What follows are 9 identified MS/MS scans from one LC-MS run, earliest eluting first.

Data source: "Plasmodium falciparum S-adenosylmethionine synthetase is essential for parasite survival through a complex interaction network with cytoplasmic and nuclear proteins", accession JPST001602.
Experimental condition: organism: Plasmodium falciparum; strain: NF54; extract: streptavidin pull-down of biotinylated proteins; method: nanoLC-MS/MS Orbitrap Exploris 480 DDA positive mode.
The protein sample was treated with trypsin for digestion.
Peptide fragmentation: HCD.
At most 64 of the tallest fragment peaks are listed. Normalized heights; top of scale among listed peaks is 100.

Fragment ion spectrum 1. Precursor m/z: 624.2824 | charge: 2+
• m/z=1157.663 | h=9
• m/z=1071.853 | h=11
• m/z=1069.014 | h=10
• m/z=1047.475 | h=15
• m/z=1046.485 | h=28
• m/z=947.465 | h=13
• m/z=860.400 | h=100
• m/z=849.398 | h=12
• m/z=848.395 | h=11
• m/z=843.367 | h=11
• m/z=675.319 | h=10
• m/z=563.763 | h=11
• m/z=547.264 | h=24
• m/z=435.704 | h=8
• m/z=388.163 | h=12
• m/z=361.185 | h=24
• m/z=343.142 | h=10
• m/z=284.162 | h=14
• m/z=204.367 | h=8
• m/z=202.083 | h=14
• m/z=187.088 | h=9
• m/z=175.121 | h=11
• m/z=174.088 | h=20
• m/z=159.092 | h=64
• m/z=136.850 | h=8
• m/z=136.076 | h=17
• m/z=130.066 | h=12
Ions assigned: y1 at 175.12, y3 at 361.19, y4 at 547.26, y5 at 675.32, y7 at 860.40, y8 at 1046.49, b2 at 202.08, b3 at 388.16, a2 at 174.09, imm(W) at 159.09
Best hit: NSWGQQWGER
Probability: 99%
Monoisotopic mass: 1246.5479 Da; Precursor error: +1.9 ppm; Matched intensity: 62%; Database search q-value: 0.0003; Stretches of unproven order: N1-S2, G4-Q5, G8-E9

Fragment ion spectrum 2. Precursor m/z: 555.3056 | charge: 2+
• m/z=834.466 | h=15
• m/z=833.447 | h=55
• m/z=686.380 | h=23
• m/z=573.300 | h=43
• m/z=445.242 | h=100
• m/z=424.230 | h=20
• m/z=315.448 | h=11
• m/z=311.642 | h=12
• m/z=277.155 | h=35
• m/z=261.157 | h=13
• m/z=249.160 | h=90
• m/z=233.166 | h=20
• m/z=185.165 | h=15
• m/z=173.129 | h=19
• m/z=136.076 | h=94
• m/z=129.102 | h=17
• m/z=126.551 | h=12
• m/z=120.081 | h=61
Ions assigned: y5 at 445.24, y7 at 573.30, y8 at 686.38, y9 at 833.45, b2 at 277.16, b3 at 424.23, y1-H2O at 129.10, a2 at 249.16, imm(F) at 120.08, imm(Y) at 136.08
Best hit: YIFLGAPGSGK
Probability: 90%
Monoisotopic mass: 1108.5917 Da; Precursor error: +4.5 ppm; Matched intensity: 82%; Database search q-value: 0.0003; Stretches of unproven order: Y1-I2, G5-A6, P7-K11

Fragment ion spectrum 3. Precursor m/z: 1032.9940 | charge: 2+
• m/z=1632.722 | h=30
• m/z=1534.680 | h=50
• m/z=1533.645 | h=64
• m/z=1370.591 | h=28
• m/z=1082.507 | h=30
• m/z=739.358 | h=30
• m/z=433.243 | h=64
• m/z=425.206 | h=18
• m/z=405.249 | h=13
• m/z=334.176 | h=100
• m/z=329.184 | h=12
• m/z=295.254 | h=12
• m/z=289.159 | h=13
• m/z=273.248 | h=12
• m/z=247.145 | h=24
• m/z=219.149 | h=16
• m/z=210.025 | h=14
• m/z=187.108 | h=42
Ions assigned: y3 at 425.21, y6 at 739.36, y10 at 1082.51, y12 at 1370.59, y13 at 1533.65, y14 at 1632.72, b2 at 187.11, b3 at 334.18, b4 at 433.24, a4 at 405.25, int. VF-CO at 219.15, int. VF at 247.15
Best hit: SVFVVYC(+57.02)QGSAQSNIYDK
Probability: 90%
Monoisotopic mass: 2063.9622 Da; Precursor error: +5.4 ppm; Matched intensity: 80%; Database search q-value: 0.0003; Stretches of unproven order: S1-V2, C7-Q8, G9-Q12, S13-I15, Y16-K18

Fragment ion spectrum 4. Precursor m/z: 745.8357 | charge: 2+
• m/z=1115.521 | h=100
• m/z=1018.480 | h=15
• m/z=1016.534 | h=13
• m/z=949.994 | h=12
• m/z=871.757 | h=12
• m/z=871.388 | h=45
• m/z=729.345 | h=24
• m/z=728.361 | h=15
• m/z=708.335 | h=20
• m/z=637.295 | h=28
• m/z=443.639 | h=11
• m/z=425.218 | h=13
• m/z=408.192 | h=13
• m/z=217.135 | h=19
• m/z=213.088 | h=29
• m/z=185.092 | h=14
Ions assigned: y3 at 425.22, y5 at 637.30, y6 at 708.34, y7 at 871.39, y8 at 1018.48, y9 at 1115.52, b2 at 213.09, y3-NH3 at 408.19, a2 at 185.09
Best hit: DPYPFYAPDSYR
Probability: 99%
Monoisotopic mass: 1489.6514 Da; Precursor error: +3.7 ppm; Matched intensity: 73%; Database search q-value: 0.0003; Stretches of unproven order: D1-P2, P8-D9, S10-R12

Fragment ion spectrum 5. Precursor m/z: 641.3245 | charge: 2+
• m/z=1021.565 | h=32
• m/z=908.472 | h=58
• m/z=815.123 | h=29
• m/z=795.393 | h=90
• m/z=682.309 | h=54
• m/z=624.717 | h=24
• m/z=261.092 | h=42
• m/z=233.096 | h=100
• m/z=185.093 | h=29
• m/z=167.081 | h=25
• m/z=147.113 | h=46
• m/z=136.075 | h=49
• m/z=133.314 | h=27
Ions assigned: y1 at 147.11, y5 at 682.31, y6 at 795.39, y7 at 908.47, y8 at 1021.57, b2 at 261.09, a2 at 233.10, imm(Y) at 136.08
Best hit: EMLILYNEEK
Probability: 99%
Monoisotopic mass: 1280.6322 Da; Precursor error: +1.7 ppm; Matched intensity: 78%; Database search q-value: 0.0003; Stretches of unproven order: E1-M2, Y6-E9

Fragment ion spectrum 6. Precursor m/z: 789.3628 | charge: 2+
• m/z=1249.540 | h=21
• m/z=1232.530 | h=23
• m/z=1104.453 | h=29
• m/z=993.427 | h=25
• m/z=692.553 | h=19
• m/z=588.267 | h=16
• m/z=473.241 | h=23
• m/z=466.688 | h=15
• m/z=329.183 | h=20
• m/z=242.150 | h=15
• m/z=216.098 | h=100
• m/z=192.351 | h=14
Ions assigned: y3 at 473.24, y4 at 588.27, y7 at 993.43, y9 at 1249.54, b2 at 216.10, b3 at 329.18, y8-NH3 at 1104.45, int. LQ at 242.15
Best hit: TNLQQEFEDYYK
Probability: 90%
Monoisotopic mass: 1576.7046 Da; Precursor error: +4.1 ppm; Matched intensity: 78%; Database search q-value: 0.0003; Stretches of unproven order: T1-N2, E6-E8, Y10-K12

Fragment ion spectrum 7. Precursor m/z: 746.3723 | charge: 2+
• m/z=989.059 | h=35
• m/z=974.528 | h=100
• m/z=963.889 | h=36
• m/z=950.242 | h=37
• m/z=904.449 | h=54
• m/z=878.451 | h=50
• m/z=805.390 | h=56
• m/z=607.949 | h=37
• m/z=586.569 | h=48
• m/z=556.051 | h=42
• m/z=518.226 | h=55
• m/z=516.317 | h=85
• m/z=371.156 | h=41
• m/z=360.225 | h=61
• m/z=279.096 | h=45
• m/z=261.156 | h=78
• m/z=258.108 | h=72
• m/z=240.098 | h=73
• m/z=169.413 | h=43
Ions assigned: y2 at 261.16, y3 at 360.23, y5 at 516.32, y9 at 974.53, b3 at 371.16, b4 at 518.23, int. EQ-H2O at 240.10, int. EQ at 258.11
Best hit: (+42.01)-AEQFTEDIGVVNK
Probability: 90%
Monoisotopic mass: 1490.7253 Da; Precursor error: +3.2 ppm; Matched intensity: 54%; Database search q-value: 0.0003; Stretches of unproven order: A1-Q3, T5-I8, G9-V10, N12-K13

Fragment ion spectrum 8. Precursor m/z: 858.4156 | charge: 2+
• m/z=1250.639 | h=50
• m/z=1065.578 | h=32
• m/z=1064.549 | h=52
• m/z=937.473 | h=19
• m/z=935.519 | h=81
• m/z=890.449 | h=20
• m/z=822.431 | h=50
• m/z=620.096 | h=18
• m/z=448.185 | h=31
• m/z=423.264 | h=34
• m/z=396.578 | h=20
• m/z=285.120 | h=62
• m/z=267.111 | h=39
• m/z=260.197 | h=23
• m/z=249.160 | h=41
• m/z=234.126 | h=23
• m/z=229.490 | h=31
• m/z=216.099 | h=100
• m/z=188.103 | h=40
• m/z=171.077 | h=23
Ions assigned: y2 at 260.20, y3 at 423.26, y7 at 822.43, y8 at 935.52, y9 at 1064.55, y10 at 1250.64, b2 at 216.10, b3-H2O at 285.12, b4-H2O at 448.19, a2 at 188.10
Best hit: NTSYWEIGENVYLK
Probability: 90%
Monoisotopic mass: 1714.8203 Da; Precursor error: -2.1 ppm; Matched intensity: 66%; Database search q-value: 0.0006; Stretches of unproven order: N1-T2, S3-Y4, G8-V11, L13-K14

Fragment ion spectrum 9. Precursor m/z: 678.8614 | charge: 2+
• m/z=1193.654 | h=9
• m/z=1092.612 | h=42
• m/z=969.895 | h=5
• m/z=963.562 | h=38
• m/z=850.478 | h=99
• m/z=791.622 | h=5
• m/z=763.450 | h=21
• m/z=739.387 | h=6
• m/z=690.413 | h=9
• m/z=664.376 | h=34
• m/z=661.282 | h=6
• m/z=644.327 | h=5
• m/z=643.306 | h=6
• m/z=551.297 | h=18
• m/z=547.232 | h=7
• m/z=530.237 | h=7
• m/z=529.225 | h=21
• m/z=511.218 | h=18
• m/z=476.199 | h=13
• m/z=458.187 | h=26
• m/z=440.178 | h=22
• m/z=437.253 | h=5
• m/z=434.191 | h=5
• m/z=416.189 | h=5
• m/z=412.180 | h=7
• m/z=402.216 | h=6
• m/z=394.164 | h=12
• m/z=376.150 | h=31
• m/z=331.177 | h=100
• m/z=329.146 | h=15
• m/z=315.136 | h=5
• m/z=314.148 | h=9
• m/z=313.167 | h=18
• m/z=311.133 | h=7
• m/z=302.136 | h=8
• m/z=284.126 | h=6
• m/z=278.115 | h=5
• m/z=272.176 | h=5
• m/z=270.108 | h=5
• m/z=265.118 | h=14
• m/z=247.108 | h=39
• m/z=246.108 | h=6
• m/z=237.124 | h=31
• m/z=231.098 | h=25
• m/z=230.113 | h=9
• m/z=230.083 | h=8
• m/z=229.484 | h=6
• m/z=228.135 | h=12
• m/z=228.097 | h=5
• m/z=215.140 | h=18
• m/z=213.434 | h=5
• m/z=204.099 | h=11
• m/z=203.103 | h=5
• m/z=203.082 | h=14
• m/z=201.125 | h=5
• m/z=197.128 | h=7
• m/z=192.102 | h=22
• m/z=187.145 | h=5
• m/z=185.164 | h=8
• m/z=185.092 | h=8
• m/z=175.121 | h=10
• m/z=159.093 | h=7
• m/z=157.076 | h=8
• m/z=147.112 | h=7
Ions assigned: y1 at 175.12, y3 at 437.25, y4 at 551.30, y5 at 664.38, y6 at 763.45, y7 at 850.48, y8 at 963.56, y9 at 1092.61, y10 at 1193.65, b2 at 265.12, b3 at 394.16, b2-H2O at 247.11, b3-H2O at 376.15, a2 at 237.12, int. IS at 201.13, int. TE-CO at 203.10, int. LN at 228.14, int. TE at 231.10, int. NY at 278.12
Best hit: YTEISVLNYVR
Probability: 99%
Monoisotopic mass: 1355.7085 Da; Precursor error: -0.2 ppm; Matched intensity: 47%; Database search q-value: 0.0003; Stretches of unproven order: Y9-V10